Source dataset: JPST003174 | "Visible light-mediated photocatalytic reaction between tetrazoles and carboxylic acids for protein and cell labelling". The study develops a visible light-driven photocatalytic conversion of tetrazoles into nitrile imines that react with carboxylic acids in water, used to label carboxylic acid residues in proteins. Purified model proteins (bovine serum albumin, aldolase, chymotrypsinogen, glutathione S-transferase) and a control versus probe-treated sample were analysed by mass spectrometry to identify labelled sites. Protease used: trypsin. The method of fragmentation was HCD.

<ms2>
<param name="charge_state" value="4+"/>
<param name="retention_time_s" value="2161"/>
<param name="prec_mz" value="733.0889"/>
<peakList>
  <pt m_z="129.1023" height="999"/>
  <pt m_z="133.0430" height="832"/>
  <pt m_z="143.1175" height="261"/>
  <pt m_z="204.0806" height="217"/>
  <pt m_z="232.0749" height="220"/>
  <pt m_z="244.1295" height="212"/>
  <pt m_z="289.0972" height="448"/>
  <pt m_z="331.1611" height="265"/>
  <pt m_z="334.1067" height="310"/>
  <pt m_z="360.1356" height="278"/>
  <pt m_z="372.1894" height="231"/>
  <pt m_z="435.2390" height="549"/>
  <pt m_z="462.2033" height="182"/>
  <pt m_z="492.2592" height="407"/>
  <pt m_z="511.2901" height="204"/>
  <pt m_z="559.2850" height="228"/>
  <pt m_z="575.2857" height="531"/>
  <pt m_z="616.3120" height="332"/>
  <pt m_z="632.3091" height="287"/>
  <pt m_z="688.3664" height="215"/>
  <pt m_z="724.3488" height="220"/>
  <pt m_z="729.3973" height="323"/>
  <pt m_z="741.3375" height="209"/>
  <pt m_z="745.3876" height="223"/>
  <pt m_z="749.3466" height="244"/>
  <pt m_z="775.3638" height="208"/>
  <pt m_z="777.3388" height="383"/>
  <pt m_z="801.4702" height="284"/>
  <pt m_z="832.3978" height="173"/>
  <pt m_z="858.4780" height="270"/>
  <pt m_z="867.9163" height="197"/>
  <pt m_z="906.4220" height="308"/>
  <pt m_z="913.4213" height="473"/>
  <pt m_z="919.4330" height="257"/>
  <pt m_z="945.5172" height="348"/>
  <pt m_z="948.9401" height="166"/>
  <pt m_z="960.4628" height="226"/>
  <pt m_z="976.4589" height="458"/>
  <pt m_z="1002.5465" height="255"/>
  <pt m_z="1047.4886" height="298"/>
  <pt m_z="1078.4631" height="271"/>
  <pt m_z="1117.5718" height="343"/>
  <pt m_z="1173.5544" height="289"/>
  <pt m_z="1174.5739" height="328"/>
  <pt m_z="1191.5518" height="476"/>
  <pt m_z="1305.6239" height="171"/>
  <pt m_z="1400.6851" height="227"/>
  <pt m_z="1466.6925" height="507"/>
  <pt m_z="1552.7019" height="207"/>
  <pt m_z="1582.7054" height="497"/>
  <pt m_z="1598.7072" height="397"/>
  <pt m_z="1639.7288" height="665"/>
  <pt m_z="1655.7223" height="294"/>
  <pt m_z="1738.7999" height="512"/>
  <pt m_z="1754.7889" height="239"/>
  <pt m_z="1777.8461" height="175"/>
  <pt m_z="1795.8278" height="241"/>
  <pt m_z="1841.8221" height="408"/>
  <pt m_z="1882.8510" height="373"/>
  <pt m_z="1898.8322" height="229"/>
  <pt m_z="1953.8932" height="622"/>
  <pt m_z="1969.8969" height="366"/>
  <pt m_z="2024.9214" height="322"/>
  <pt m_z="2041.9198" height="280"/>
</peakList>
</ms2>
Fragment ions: y3 at 435.2390, y7 at 801.4702, y8 at 858.4780, y9 at 945.5172, y10 at 1117.5718, y10++ at 559.2850, y11 at 1174.5739, y12 at 1305.6239, y14 at 1552.7019, y15 at 1639.7288, y16 at 1738.7999, y17 at 1795.8278, y18 at 1882.8510, y19 at 1953.8932, b5 at 575.2857, b6 at 688.3664, b8 at 919.4330, b9 at 976.4589, b10 at 1047.4886, b12 at 1191.5518, y1-H2O at 129.1023, b5-CH4SO at 511.2901, b12-H2O at 1173.5544, b15-CH4SO at 1400.6851, int SGV at 244.1295, int C[Carbamidomethyl]AG at 289.0972, int SGVS at 331.1611, int DAM[Oxidation] at 334.1067, int C[Carbamidomethyl]AGA at 360.1356, int KDAM[Oxidation] at 462.2033, Imm-C(cam) at 133.0430
Best match: IKDAM[Oxidation]IC[Carbamidomethyl]AGASGVSSC[Carbamidomethyl]MGD[Carbamidomethyl]SGGPLVC[Carbamidomethyl]KK
Estimated confidence: low, 40%
Alternatives: IKDAM[Oxidation]IC[Carbamidomethyl]AGASGVSSC[Carbamidomethyl]MGDSGGPLVC[Carbamidomethyl]K[Carbamidomethyl]K (very low, 25%); another sequence or form (very low, 35%)
Neutral mass: 2928.326 Da